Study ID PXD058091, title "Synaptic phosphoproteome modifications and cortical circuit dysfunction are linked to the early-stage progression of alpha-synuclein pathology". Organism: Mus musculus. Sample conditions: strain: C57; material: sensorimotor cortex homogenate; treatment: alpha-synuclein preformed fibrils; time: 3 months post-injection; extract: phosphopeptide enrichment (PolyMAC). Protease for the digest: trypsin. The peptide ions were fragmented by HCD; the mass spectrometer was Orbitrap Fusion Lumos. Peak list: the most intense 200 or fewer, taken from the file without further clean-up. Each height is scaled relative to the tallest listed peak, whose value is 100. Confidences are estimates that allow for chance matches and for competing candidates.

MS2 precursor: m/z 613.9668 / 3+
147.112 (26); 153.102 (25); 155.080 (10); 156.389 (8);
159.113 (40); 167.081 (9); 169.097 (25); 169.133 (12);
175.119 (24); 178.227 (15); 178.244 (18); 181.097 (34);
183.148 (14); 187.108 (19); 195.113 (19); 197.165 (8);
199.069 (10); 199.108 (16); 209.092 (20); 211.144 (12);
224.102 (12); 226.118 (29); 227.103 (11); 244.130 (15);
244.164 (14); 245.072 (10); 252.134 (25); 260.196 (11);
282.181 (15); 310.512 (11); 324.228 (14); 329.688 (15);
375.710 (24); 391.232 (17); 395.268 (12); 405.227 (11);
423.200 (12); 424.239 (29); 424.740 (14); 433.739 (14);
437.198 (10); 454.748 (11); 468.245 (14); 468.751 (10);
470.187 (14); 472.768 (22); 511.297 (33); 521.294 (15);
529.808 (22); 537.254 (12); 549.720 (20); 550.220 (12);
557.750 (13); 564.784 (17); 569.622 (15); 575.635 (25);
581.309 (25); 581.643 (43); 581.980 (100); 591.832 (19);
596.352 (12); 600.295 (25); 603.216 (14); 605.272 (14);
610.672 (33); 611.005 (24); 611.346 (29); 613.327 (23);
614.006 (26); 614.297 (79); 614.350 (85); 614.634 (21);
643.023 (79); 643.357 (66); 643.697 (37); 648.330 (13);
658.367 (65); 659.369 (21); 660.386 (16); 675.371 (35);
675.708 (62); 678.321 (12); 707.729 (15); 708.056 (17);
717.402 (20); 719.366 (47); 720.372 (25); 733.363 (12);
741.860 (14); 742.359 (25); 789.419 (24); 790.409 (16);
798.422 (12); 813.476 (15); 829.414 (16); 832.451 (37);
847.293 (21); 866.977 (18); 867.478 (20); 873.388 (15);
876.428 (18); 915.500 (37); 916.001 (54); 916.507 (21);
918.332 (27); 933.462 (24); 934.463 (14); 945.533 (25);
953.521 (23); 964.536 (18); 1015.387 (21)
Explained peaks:
y1 +K 147.112
y2 +L 260.196
y3^2+ +G 159.113
y5 +GH 511.297
y6 +F 658.367
y6^2+ 329.688
y8 +SM 876.428
y9 +G 933.462
b7-H3PO4^2+ 405.227
b8-H3PO4^2+ 433.739
b14-H3PO4^2+ 741.860
prec-H3PO4^3+ 581.309
prec-H3PO4^3+ isotope 581.643
y6 isotope 659.369
y9 isotope 934.463
Peptide call: KIQQLS[Phospho]EGSMFGHGLK (prob. 0.99)
Mods: phosphorylation on S6; Chemical formula: C77H127N22O26PS; Theoretical neutral mass: 1838.8750 Da; Share of listed intensity explained: 15%; Backbone bonds with an ion: 7 of 15; Species: Mus musculus; Order not fixed by the main ion series: K1-E7, S9-M10, G12-H13